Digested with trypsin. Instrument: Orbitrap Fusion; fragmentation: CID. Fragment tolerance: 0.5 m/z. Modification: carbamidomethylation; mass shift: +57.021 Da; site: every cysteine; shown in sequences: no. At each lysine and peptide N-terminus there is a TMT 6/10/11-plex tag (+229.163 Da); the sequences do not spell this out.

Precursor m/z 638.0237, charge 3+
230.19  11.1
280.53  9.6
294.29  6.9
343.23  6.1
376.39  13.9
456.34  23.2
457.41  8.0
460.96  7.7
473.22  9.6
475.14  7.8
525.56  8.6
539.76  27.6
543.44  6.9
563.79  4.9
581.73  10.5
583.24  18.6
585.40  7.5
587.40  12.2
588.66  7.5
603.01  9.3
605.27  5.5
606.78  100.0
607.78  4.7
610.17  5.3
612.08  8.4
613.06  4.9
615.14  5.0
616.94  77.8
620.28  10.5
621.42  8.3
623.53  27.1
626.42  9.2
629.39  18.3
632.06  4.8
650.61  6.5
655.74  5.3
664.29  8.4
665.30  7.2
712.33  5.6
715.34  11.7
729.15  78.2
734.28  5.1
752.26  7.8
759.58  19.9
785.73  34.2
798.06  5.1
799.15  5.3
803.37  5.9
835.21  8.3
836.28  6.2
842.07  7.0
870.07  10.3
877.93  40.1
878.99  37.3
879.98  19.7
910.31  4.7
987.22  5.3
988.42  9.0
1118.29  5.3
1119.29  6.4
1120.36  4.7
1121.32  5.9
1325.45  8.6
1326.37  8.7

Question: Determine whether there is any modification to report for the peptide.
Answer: No, none.

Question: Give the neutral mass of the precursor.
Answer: With 1.00728 as the proton mass, (m/z − 1.00728) × 3 = 1911.049 Da.

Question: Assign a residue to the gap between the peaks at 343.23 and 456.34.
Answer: Measured gap 113.11 versus residue mass 113.08: a match to leucine or isoleucine (L/I).

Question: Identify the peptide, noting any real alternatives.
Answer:
- KPTYESYELPAR (0.99)

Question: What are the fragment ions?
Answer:
729.15 → b8++
785.73 → b9++ or b3
539.76 → b5++
456.34 → y4
583.24 → b6++
587.40 → b1
1326.37 → y11 M+1
1325.45 → y11
664.29 → b7++
457.41 → y4 M+1
585.40 → y5
294.29 → b1++
343.23 → y3
615.14 → y10++

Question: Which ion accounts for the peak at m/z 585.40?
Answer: m/z 585.40, ion y5, the last 5 residues (ELPAR), charge 1+.